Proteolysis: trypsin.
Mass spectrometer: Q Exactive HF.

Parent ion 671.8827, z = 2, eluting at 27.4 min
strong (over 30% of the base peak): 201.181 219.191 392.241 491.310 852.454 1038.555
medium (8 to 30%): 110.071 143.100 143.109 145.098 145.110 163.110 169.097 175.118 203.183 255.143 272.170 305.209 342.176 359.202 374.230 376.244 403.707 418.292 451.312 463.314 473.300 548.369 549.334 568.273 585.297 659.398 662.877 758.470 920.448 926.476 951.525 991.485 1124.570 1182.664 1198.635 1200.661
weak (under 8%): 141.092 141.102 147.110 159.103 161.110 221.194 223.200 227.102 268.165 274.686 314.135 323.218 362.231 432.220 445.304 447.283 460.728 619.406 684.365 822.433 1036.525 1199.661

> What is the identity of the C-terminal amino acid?
Arginine, i.e. R.

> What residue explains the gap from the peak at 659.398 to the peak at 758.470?
Peak-to-peak difference 99.072; matches valine (V), residue mass 99.068.

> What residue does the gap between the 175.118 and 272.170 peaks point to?
The peaks are 97.052 apart, matching proline (P) with residue mass 97.053.

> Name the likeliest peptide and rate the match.
(+304.21)-SVPAVPESPR (confidence 0.99)

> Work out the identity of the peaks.
852.454: y8 | 392.241: b1 | 491.310: b2 | 585.297: y5 | 951.525: y9 | 359.202: y3 | 473.300: b2-H2O | 305.209: whole tag | 175.118: y1 | 463.314: a2 | 758.470: b5 | 255.143: y2-NH3 | 568.273: y5-NH3 | 662.877: precursor-H2O²⁺ | 659.398: b4 | 272.170: y2 | 342.176: y3-NH3 | 314.135: internal-PES | 684.365: y6 | 268.165: internal-VPA

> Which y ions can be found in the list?
y1, y2, y3, y5, y6, y8 and y9.

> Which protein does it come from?
Uncharacterized protein (C7M84_006739, A0A3R7M891), residues 64 to 73.

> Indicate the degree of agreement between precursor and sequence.
Since the calculated m/z is 671.8852, the error works out to -3.8 ppm.